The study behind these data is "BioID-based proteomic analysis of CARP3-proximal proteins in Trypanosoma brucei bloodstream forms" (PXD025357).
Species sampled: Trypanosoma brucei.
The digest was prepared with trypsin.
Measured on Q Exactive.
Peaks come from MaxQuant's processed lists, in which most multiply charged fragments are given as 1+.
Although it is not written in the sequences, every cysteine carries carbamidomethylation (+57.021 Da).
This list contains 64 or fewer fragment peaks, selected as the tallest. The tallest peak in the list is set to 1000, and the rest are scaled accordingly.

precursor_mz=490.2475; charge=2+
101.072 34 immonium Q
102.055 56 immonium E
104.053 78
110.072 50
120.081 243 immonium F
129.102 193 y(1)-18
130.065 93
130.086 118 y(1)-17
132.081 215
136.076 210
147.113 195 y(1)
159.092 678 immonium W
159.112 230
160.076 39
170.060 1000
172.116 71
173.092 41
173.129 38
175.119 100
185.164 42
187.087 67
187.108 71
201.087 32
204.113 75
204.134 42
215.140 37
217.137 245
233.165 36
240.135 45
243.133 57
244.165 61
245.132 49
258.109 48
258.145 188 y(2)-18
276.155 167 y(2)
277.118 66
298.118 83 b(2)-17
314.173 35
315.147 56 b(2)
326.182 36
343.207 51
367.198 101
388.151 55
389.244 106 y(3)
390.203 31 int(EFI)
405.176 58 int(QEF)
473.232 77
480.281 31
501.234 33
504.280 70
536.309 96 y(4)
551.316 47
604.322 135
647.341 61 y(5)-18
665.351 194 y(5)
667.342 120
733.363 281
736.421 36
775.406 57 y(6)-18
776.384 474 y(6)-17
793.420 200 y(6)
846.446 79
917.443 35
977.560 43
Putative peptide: WQEFIEK, 0.99
Modified residues: none
Calculated monoisotopic mass: 978.4811 Da
Matched intensity: 43%
Bonds covered: 6 of 6
Taxon: Trypanosoma brucei